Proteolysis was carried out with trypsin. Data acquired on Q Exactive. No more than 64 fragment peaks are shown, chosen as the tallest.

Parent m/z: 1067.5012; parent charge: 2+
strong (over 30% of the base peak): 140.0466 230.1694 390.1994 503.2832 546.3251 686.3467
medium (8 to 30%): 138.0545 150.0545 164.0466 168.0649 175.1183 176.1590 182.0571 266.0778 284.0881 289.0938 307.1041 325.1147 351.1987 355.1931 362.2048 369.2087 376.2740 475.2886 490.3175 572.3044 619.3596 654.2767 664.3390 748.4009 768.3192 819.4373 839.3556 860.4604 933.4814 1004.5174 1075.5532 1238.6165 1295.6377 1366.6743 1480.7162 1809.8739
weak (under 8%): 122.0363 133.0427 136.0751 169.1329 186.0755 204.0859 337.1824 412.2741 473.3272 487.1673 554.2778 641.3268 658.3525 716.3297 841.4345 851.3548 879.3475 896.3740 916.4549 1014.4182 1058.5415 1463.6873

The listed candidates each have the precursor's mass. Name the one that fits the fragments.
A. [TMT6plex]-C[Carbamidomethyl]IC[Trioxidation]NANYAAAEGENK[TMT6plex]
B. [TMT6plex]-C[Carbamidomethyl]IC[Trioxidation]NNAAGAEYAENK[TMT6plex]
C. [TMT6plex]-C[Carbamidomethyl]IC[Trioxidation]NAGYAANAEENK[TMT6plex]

Choice C ([TMT6plex]-C[Carbamidomethyl]IC[Trioxidation]NAGYAANAEENK[TMT6plex]). Matched fragment ions of the b and y series: 11 for A, 9 for B and 18 for C.

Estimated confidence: 90%
Assigned peaks:
- 133.04: immonium C(cam)
- 136.08: immonium Y
- 230.17: tag ion
- 362.20: a1
- 376.27: y1
- 390.20: b1
- 475.29: a2
- 490.32: y2
- 503.28: b2
- 619.36: y3
- 654.28: b3
- 748.40: y4
- 768.32: b4
- 819.44: y5
- 839.36: b5
- 879.35: b6-NH3
- 896.37: b6
- 916.45: y6-NH3
- 933.48: y6
- 1004.52: y7
- 1075.55: y8
- 1238.62: y9
- 1295.64: y10
- 1366.67: y11
- 1463.69: y12-NH3
- 1480.72: y12